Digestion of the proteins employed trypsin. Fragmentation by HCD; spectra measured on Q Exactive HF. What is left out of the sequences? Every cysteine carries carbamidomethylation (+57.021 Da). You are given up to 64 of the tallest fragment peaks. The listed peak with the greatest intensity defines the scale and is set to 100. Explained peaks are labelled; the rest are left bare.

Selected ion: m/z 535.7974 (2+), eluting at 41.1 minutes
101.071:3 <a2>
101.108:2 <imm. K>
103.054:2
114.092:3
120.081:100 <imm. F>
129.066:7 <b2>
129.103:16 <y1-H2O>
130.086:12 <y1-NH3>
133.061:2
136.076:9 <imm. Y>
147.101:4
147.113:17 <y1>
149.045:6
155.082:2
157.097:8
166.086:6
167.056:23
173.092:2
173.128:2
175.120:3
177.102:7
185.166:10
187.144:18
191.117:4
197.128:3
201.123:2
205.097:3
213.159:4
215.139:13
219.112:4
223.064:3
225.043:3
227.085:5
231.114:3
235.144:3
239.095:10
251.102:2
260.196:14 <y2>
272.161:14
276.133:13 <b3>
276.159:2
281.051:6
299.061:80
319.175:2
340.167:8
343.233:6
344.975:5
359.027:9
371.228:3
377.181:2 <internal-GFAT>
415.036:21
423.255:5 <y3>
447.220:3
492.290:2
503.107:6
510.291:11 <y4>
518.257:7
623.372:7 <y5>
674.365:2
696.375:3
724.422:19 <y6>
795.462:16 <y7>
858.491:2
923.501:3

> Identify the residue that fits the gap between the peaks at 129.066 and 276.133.
The match is phenylalanine (F): gap 147.067, residue mass 147.068.

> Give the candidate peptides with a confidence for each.
AGFATISYLK (almost certain)

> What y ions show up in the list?
y1, y2, y3, y4, y5, y6 and y7.

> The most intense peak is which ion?
It is imm. F at m/z 120.081: the immonium ion of phenylalanine.

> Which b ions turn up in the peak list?
b2 and b3.